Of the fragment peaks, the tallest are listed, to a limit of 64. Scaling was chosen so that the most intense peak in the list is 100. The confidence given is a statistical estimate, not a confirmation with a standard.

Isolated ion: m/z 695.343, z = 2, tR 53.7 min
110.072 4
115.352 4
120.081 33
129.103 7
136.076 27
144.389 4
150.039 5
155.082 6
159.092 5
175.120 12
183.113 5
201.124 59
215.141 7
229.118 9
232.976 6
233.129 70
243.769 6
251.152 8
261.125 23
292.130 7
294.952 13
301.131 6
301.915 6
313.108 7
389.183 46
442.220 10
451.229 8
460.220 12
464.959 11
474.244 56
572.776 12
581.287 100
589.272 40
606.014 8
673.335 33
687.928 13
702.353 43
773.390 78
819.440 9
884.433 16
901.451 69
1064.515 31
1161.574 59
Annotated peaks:
175.120,y1 +R
474.244,y4 +QGN
589.272,y5 +D
702.353,y6 +L
773.390,y7 +A
901.451,y8 +Q
451.229,y8++
1064.515,y9 +Y
1161.574,y10 +P
581.287,y10++
229.118,b2 +DI
884.433,y8-NH3
442.220,y8-H2O++
572.776,y10-NH3++
201.124,a2
233.129,PY-CO internal
261.125,PY internal
292.130,YQ internal
389.183,PYQ internal
460.220,PYQA internal
136.076,imm. Y
Assignment: DIPYQALDQGNR
Estimated confidence: 99%
Modifications: none
Molecular formula: C59H92N18O21
Monoisotopic mass: 1388.6684 Da
Matched intensity: 79%
Cleavages seen: 8 of 11

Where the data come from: Material from Homo sapiens was analysed. The fragments were produced by HCD.